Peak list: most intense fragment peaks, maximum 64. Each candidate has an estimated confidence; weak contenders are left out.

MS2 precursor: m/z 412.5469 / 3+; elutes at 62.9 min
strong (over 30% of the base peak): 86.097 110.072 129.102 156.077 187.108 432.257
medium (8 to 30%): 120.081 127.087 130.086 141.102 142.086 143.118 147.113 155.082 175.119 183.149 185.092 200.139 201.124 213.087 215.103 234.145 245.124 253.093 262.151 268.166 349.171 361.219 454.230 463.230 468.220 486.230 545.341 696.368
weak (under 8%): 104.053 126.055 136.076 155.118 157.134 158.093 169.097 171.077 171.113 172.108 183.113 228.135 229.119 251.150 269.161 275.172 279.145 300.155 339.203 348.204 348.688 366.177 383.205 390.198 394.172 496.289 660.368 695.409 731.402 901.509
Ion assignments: 147.113 = y1, 234.145 = y2, 349.171 = y3, 486.230 = y4, 696.368 = y6, 348.688 = y6(2+), 215.103 = b2, 129.102 = y1-H2O, 130.086 = y1-NH3, 468.220 = y4-H2O, 187.108 = a2, 348.204 = int PIH, 366.177 = int IHN[+0.9840], 463.230 = int DPIH, 86.097 = L/I immonium, 110.072 = H immonium
Peptide matches:
  DVLPDPIHN[+0.9840]SK, near certain, 99%
Calculated monoisotopic mass: 1234.6194 Da | Precursor error: -0.4 ppm | Share of listed intensity explained: 46% | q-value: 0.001 | Neutral mass: 1234.619 Da | Residues whose order the peaks leave open: D1-V2, L3-D5, P6-I7

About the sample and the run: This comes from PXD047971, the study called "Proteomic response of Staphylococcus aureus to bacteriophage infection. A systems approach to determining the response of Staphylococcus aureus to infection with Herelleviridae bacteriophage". Derived from Staphylococcus aureus. The digestion used trypsin. Source instrument: Q Exactive HF.